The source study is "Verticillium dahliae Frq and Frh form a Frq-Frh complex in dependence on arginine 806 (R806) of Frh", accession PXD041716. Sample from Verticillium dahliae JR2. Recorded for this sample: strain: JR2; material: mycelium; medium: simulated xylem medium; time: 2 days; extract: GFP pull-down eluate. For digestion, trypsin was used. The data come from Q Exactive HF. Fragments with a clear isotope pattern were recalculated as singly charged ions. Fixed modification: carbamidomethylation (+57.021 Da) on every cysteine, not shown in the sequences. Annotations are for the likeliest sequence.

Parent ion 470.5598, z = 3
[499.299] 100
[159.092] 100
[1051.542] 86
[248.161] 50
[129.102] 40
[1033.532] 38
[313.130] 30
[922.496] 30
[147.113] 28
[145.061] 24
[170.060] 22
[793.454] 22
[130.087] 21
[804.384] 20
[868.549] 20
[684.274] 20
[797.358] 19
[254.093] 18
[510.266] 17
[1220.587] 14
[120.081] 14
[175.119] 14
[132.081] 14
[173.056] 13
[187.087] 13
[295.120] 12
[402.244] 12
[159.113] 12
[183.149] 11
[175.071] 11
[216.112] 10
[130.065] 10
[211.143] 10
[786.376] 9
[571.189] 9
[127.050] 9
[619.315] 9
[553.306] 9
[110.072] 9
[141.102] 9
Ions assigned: F immonium 120.081, y1-H2O 129.102, y1-NH3 130.087, a2 145.061, y1 147.113, W immonium 159.092, b2 173.056, y2 248.161, y9^2+ 619.315, y6 793.454, y7 922.496, y8-H2O 1033.532, y8 1051.542, y9-NH3 1220.587
Rank 1: DGWEEIRFETK
Match confidence: 99%
Could also be: -
Elemental formula: C63H92N16O21 | Calculated mass: 1408.6623 Da | Precursor error: -3.3 ppm | Intensity explained: 52% | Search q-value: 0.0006